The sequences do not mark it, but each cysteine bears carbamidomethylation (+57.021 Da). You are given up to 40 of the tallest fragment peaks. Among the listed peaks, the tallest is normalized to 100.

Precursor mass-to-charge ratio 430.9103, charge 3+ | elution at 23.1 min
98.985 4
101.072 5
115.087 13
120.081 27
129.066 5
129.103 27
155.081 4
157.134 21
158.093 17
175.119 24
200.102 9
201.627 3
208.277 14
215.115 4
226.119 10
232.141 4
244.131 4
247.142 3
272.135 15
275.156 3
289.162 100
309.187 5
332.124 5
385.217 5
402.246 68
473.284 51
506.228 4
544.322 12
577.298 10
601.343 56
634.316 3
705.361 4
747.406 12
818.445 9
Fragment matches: 175.12: y1; 232.14: y2; 289.16: y3; 402.25: y4; 201.63: y4²⁺; 473.28: y5; 544.32: y6; 601.34: y7; 577.30: b5; 747.41: b7; 818.45: b8; 158.09: y1-NH3; 215.12: y2-NH3; 272.14: y3-NH3; 385.22: y4-NH3; 101.07: internal-GA-CO; 129.07: internal-GA; 200.10: internal-GAA; 244.13: internal-KD; 120.08: F immonium
Possible identities: {"VKDSFLGAALGGR": "95%"}
Modified residues: none | Chemical formula: C57H95N17O17 | Mass error: -0.1 ppm | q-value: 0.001 | Organism: Homo sapiens | Residues the ladder does not order: V1-F5

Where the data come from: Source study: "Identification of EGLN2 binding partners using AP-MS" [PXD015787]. The biological source of the sample is Homo sapiens. GST pull-down from cell lysates; proteins reduced, alkylated and trypsin-digested overnight; peptides desalted and analysed by nanoLC-MS/MS on Easy nLC 1000 coupled to Q Exactive HF. Conditions of this sample: material: cell lysate GST pull-down; extract: GST affinity purification, tryptic peptides. Enzymatic digestion was performed using trypsin. Precursor fragmentation: HCD.